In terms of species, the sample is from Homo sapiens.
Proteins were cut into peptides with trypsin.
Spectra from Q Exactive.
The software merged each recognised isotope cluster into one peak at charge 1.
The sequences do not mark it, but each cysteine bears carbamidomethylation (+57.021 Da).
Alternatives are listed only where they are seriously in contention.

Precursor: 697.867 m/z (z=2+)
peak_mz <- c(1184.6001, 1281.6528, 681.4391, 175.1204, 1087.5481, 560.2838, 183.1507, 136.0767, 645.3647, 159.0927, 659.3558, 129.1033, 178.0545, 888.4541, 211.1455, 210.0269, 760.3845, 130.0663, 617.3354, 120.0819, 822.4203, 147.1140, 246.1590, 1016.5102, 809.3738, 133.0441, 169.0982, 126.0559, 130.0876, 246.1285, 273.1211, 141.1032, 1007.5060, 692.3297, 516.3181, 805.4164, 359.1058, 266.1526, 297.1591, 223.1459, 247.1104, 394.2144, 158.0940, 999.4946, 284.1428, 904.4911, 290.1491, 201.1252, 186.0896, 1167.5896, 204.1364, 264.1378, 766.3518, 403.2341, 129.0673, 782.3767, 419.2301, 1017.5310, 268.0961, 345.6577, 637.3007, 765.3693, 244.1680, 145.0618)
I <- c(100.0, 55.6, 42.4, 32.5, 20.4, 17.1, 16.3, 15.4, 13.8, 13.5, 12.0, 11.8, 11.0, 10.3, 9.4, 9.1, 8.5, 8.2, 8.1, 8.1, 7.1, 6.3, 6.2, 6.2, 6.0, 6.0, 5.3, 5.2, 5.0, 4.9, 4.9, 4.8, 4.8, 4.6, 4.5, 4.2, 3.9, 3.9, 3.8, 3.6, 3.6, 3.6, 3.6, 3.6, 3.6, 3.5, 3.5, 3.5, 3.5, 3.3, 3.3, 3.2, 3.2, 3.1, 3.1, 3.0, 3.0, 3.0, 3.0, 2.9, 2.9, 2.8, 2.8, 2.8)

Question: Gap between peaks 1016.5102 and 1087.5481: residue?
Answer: Subtraction gives 71.0379, which matches the residue mass of alanine (A) (71.0371).

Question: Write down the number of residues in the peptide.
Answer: It has 12 residues.

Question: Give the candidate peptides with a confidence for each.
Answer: {"LPPAQQDEIIDR": 0.99}

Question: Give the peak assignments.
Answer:
1184.6001 y10
1281.6528 y11
175.1204 y1
1087.5481 y9
183.1507 a2
645.3647 y5
888.4541 y7
211.1455 b2
760.3845 y6
1016.5102 y8
169.0982 internal PA
273.1211 y2-17
141.1032 internal PA-28
516.3181 y4
266.1526 internal PPA
297.1591 internal PAQ
394.2144 internal PPAQ
158.0940 y1-17
290.1491 y2
403.2341 y3
637.3007 internal PPAQQD

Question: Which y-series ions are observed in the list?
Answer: y1, y2, y3, y4, y5, y6, y7, y8, y9, y10 and y11.

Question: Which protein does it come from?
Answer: Uncharacterized protein C1orf198 (C1orf198, Q9H425), residues 61 to 72.

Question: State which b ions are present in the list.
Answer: b2.

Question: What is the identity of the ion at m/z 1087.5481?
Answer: Peak m/z 1087.5481 -> y9: the last 9 residues (AQQDEIIDR), charge 1+.